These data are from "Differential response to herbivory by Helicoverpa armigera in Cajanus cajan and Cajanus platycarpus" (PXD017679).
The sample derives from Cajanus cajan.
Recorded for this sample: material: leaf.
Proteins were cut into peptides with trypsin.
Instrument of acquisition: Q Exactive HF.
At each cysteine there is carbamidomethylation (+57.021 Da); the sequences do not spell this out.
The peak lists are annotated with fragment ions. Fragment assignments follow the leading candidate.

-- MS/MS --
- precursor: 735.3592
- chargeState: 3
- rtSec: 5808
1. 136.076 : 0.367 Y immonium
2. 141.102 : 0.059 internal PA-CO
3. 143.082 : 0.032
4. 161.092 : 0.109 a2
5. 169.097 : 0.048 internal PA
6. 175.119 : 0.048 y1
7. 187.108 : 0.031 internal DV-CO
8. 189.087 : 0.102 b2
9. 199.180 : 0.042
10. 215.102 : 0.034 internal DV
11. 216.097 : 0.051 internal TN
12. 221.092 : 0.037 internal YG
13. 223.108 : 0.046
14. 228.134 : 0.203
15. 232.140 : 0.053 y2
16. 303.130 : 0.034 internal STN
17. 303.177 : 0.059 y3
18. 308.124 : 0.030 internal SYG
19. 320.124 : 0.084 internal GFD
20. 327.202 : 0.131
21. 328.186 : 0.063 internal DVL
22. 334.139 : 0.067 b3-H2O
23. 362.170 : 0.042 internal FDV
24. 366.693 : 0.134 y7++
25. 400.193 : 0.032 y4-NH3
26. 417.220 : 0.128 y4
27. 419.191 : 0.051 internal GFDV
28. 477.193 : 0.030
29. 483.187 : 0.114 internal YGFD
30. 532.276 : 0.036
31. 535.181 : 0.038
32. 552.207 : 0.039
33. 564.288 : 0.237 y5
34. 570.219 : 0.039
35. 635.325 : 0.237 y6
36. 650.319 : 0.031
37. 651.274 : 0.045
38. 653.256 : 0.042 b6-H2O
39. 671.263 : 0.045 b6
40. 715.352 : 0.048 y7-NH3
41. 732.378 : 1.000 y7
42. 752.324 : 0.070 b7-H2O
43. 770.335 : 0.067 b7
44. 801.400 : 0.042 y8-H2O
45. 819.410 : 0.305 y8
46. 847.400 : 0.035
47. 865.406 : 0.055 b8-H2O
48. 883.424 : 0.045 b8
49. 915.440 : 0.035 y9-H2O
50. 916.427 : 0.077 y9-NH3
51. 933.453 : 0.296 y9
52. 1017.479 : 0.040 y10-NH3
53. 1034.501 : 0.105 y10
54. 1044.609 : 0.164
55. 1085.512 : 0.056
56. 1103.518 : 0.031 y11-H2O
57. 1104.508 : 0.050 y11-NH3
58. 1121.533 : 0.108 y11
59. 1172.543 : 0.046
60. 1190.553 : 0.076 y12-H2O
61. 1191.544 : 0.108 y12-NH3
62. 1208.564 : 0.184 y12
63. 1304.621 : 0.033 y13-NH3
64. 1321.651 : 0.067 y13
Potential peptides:
1. TSYGFDVLLSSTNSPAFNAGR: 0.99
Modifications: none | Monoisotopic mass: 2203.0546 Da | Explained intensity: 84% | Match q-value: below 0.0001 | Precursor neutral mass: 2203.056 Da